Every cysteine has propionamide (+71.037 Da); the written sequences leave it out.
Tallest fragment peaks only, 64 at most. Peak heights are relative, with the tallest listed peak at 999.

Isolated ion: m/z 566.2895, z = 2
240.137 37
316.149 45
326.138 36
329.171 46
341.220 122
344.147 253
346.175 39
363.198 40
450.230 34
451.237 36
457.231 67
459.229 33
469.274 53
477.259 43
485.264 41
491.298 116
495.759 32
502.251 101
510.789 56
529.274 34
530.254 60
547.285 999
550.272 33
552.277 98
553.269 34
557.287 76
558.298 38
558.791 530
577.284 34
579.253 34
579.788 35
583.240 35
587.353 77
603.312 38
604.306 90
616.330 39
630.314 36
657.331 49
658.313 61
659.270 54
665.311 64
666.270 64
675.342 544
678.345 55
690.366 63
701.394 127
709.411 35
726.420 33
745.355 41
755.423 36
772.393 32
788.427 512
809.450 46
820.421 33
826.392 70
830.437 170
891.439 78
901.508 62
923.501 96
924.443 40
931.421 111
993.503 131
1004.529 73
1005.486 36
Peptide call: DDIIQPSSTR [0.99]
Modified residues: none
Chemical formula: C46H78N14O19
Calculated monoisotopic mass: 1130.5568 Da
Explained intensity: 48%
Backbone bonds with an ion: 6 of 9
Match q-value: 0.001
Protein match: Propionyl-CoA carboxylase beta chain, mitochondrial (PCCB, P05166)
Order not fixed by the main ion series: S8-R10
Matched peaks:
316.149  a3
326.138  b3-H2O
329.171  y6-H2O^2
344.147  b3
346.175  y3-NH3
363.198  y3
450.230  y4
457.231  b4
529.274  y5-H2O
530.254  y5-NH3
547.285  y5
557.287  parent-H2O^2
657.331  y6-H2O
658.313  y6-NH3
665.311  b6-NH3
675.342  y6
788.427  y7
901.508  y8

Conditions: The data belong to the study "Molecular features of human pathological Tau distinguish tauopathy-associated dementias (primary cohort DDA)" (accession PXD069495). The sample under study is from Homo sapiens. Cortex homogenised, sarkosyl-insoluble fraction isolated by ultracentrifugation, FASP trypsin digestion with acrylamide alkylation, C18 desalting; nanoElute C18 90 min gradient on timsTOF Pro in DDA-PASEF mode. Recorded for this sample: material: cerebral cortex; clinical group: Alzheimer disease; extract: sarkosyl-insoluble fraction. Digested with trypsin. What were the spectra measured on? timsTOF Pro.